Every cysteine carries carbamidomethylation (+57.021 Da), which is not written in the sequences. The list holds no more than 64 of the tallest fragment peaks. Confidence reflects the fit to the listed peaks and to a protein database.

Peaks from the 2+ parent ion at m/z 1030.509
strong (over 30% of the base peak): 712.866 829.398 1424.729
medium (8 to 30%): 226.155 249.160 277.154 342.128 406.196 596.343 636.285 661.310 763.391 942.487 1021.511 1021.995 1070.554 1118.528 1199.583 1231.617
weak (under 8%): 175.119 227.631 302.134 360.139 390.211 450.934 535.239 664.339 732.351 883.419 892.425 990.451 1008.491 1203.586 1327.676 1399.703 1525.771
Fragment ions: 175.119 [y1] | 661.310 [y6] | 732.351 [y7] | 829.398 [y8] | 942.487 [y9] | 1070.554 [y10] | 1199.583 [y11] | 1327.676 [y12] | 664.339 [y12^2] | 1424.729 [y13] | 712.866 [y13^2] | 1525.771 [y14] | 763.391 [y14^2] | 892.425 [y16^2] | 277.154 [b2] | 406.196 [b3] | 535.239 [b4] | 636.285 [b5] | 1118.528 [b9] | 1231.617 [b10] | 1399.703 [b12] | 883.419 [y16-H2O^2] | 249.160 [a2] | 1021.511 [parent-H2O^2] | 1021.995 [parent-NH3^2] | 226.155 [int PK] | 342.128 [int EET-H2O] | 360.139 [int EET] | 596.343 [int PKEQL]
Leading candidate: YIEETPKEQLPAPCTGAR
Conf.: very strong
Other contenders: none found
Modified residues: only the fixed ones; Chemical formula: C89H142N24O30S; Intensity explained: 95%; Bonds covered: 12 of 17; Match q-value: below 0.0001

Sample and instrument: Biological source: Myxococcus xanthus DK 1622. Experimental condition: strain: DK1622 derivative. Digestion: trypsin. Measurements were performed with Q Exactive as the instrument.